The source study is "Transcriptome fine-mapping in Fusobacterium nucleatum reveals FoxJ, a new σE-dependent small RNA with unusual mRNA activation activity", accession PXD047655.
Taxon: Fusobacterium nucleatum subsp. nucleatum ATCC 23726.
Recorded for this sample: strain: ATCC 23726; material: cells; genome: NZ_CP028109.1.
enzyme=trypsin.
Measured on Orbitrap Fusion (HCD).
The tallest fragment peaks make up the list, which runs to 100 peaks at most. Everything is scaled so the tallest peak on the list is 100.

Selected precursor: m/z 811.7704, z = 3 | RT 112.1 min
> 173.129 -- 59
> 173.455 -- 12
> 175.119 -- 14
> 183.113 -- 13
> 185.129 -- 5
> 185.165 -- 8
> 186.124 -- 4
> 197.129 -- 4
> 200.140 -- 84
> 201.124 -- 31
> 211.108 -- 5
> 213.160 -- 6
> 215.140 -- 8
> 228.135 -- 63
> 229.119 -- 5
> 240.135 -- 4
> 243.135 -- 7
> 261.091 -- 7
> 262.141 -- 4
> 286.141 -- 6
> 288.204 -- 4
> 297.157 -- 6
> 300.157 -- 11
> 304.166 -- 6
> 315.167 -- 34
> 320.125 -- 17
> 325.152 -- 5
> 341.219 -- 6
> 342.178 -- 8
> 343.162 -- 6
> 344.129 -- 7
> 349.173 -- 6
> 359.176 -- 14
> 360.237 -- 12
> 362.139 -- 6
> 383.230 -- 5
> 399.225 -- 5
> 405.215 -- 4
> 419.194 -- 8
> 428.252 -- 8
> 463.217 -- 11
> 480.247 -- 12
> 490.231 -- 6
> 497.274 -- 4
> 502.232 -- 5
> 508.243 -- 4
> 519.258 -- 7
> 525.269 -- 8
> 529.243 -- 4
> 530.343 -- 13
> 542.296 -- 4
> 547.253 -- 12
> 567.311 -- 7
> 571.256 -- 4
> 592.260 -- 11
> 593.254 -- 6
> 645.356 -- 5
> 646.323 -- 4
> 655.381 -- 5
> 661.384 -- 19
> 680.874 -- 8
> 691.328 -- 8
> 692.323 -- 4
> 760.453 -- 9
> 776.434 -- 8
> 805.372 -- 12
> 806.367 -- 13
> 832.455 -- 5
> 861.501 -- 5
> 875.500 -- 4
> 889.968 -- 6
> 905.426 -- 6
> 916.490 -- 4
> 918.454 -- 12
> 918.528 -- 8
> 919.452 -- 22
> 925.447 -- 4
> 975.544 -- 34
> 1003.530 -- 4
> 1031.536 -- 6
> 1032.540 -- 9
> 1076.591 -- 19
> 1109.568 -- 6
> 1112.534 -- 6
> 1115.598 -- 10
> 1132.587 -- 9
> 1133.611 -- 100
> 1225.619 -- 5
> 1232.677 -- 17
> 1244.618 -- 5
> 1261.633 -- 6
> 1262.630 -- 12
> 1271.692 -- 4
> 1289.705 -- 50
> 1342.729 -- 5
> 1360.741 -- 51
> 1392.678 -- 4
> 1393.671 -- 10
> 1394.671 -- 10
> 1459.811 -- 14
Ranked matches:
#1 SLNLNIDGFVAGVGTGGTVMGIGKR 0.99
Monoisotopic mass: 2432.2846 Da; Backbone bonds with an ion: 20 of 24; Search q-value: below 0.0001; Protein's organism: Fusobacterium nucleatum
Peak assignments: [(173.129, "a2"), (175.119, "y1"), (183.113, "b2-H2O"), (186.124, "int(GK)"), (200.140, "int(LN-CO)"), (201.124, "b2"), (228.135, "int(LN)"), (229.119, "int(ID)"), (286.141, "int(IDG)"), (297.157, "b3-H2O"), (304.166, "int(GFV)"), (315.167, "b3"), (320.125, "int(DGF)"), (341.219, "int(LNL)"), (342.178, "int(NLN)"), (343.162, "int(NID)"), (359.176, "int(MGIG)"), (360.237, "y3"), (419.194, "int(DGFV)"), (428.252, "b4"), (525.269, "b5-NH3"), (530.343, "y5"), (542.296, "b5"), (567.311, "y12²⁺"), (645.356, "y14²⁺"), (655.381, "b6"), (661.384, "y6"), (680.874, "y15²⁺"), (760.453, "y7"), (832.455, "y18²⁺"), (861.501, "y8"), (889.968, "y19²⁺"), (918.528, "y9"), (975.544, "y10"), (1003.530, "y21²⁺"), (1076.591, "y11"), (1115.598, "y12-H2O"), (1133.611, "y12"), (1232.677, "y13"), (1271.692, "y14-H2O"), (1289.705, "y14"), (1342.729, "y15-H2O"), (1360.741, "y15"), (1459.811, "y16")]